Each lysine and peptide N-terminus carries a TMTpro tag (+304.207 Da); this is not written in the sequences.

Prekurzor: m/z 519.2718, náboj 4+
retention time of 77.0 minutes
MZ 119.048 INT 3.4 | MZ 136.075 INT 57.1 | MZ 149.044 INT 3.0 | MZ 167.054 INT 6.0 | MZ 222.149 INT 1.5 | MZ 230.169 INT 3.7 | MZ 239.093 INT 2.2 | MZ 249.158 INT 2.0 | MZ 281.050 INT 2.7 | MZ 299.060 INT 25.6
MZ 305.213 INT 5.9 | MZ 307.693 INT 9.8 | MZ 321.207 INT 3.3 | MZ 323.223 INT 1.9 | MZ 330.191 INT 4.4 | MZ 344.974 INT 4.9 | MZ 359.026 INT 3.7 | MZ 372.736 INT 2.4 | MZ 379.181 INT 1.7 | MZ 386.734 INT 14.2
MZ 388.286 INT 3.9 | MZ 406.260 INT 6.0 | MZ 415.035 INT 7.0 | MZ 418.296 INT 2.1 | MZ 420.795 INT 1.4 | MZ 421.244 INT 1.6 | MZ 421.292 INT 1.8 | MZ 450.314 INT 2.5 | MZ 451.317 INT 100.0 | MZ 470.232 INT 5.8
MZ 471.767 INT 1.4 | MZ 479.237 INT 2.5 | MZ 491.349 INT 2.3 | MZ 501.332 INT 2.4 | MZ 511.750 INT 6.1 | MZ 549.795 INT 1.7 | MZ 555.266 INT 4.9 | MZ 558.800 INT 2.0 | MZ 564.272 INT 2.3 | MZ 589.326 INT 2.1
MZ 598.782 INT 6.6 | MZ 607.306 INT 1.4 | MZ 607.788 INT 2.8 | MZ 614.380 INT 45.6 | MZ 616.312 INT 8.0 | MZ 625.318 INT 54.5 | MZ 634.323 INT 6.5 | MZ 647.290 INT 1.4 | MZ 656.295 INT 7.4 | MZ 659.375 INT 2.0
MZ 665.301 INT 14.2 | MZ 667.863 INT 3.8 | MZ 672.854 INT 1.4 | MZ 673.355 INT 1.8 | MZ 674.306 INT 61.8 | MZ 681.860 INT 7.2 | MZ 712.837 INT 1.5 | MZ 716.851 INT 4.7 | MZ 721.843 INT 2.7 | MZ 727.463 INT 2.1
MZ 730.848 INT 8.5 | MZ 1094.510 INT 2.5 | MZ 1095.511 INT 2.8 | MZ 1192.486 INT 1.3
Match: RES[Phospho]LSTSSDLYK 98%
Chemical formula: C74[13C]14H147N18[15N]4O32P
Calculated mass: 2073.0640 Da
Explained intensity: 71%
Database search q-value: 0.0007
Neutral mass: 2073.058 Da
Stretches of unproven order: R1-S3, L4-S5, T6-D9
Annotated peaks:
MZ 119.048 INT 3.4 (?) | MZ 136.075 INT 57.1 (imm(Y)) | MZ 149.044 INT 3.0 (?) | MZ 167.054 INT 6.0 (?) | MZ 222.149 INT 1.5 (?) | MZ 230.169 INT 3.7 (?) | MZ 239.093 INT 2.2 (?) | MZ 249.158 INT 2.0 (?) | MZ 281.050 INT 2.7 (?) | MZ 299.060 INT 25.6 (?)
MZ 305.213 INT 5.9 (tag ion) | MZ 307.693 INT 9.8 (y2(2+)) | MZ 321.207 INT 3.3 (?) | MZ 323.223 INT 1.9 (?) | MZ 330.191 INT 4.4 (b3-98(2+)) | MZ 344.974 INT 4.9 (?) | MZ 359.026 INT 3.7 (?) | MZ 372.736 INT 2.4 (?) | MZ 379.181 INT 1.7 (b3(2+)) | MZ 386.734 INT 14.2 (b4-98(2+))
MZ 388.286 INT 3.9 (?) | MZ 406.260 INT 6.0 (?) | MZ 415.035 INT 7.0 (?) | MZ 418.296 INT 2.1 (?) | MZ 420.795 INT 1.4 (?) | MZ 421.244 INT 1.6 (?) | MZ 421.292 INT 1.8 (?) | MZ 450.314 INT 2.5 (?) | MZ 451.317 INT 100.0 (y1) | MZ 470.232 INT 5.8 (b5-18(2+))
MZ 471.767 INT 1.4 (?) | MZ 479.237 INT 2.5 (b5(2+)) | MZ 491.349 INT 2.3 (?) | MZ 501.332 INT 2.4 (?) | MZ 511.750 INT 6.1 (?) | MZ 549.795 INT 1.7 (?) | MZ 555.266 INT 4.9 (?) | MZ 558.800 INT 2.0 (?) | MZ 564.272 INT 2.3 (b7-18(2+)) | MZ 589.326 INT 2.1 (?)
MZ 598.782 INT 6.6 (?) | MZ 607.306 INT 1.4 (?) | MZ 607.788 INT 2.8 (b8-18(2+)) | MZ 614.380 INT 45.6 (y2) | MZ 616.312 INT 8.0 (?) | MZ 625.318 INT 54.5 (b9-98(2+)) | MZ 634.323 INT 6.5 (?) | MZ 647.290 INT 1.4 (?) | MZ 656.295 INT 7.4 (?) | MZ 659.375 INT 2.0 (b3-98)
MZ 665.301 INT 14.2 (b9-18(2+)) | MZ 667.863 INT 3.8 (?) | MZ 672.854 INT 1.4 (?) | MZ 673.355 INT 1.8 (?) | MZ 674.306 INT 61.8 (b9(2+)) | MZ 681.860 INT 7.2 (b10-98(2+)) | MZ 712.837 INT 1.5 (?) | MZ 716.851 INT 4.7 (?) | MZ 721.843 INT 2.7 (b10-18(2+)) | MZ 727.463 INT 2.1 (y3)
MZ 730.848 INT 8.5 (b10(2+)) | MZ 1094.510 INT 2.5 (?) | MZ 1095.511 INT 2.8 (?) | MZ 1192.486 INT 1.3 (?)

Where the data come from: Experimental condition: fraction: 5. Proteolysis was carried out with trypsin. The peptide ions were fragmented by HCD.